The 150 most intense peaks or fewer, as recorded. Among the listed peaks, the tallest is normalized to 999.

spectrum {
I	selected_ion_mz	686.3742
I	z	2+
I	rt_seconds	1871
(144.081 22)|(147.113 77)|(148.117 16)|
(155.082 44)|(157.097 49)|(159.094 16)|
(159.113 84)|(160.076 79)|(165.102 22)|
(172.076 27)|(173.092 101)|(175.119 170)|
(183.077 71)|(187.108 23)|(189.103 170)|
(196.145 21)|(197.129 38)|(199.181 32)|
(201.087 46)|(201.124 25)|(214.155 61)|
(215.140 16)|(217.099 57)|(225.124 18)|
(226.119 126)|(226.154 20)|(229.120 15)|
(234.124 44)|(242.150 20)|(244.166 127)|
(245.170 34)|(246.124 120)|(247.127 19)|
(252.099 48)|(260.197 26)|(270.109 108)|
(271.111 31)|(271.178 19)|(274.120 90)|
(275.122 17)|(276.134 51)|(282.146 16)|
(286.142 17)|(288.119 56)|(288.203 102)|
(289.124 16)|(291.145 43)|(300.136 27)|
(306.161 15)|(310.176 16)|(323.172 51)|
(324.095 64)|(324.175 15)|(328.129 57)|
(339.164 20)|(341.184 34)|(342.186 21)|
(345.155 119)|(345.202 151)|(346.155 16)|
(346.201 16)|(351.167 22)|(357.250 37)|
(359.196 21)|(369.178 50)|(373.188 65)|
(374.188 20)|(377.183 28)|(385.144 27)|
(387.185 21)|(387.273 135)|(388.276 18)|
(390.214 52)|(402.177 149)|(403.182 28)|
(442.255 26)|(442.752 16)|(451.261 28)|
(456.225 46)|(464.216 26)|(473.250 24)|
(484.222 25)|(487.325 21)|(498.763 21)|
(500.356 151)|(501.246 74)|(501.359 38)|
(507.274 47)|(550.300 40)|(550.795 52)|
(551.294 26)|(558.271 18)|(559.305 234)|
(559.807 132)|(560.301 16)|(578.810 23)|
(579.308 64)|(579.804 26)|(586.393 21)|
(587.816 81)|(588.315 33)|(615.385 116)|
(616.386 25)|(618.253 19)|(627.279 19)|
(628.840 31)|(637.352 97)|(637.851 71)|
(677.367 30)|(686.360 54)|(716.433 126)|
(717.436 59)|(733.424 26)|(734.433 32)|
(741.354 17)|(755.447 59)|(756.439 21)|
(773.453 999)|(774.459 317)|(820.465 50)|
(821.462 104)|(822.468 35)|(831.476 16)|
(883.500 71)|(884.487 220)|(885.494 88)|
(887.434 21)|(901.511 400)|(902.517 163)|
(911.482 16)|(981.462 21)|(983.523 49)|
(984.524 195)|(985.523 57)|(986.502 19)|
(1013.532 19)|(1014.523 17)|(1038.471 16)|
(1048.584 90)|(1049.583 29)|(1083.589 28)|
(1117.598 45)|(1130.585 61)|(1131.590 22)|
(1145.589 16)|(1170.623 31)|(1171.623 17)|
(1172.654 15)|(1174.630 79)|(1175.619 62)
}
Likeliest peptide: QLGGANNMVNILK
Assignment confidence: probable, 90%
Modified residues: none
Calculated monoisotopic mass: 1370.7340 Da
Matched intensity: 4%
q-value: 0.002
Residues whose order the peaks leave open: Q1-L2, G3-N6, N7-M8, N10-I11
Fragment matches: 147.113: y1, 148.117: y1 M+1, 214.155: a2, 225.124: b2-NH3, 242.150: b2, 260.197: y2, 271.178: a3, 282.146: b3-NH3, 339.164: b4-NH3, 487.325: y4, 586.393: y5, 677.367: p-H2O^2, 831.476: y7, 981.462: b10-H2O
Further peaks fit a co-eluting peptide: EASVYSTFQLPK (2+, m/z 685.36): 201.087: b2, 244.166: y2, 288.119: b3, 357.250: y3, 387.185: b4, 733.424: y6, 983.523: y8

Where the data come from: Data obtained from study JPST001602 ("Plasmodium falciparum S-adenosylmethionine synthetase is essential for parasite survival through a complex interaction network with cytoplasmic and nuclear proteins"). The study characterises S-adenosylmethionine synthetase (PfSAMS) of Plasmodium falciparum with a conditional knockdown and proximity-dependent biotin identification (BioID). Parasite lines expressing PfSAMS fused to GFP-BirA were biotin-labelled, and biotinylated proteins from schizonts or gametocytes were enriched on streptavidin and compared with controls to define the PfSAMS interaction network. Proteolysis was carried out with trypsin. Spectra were acquired by HCD fragmentation.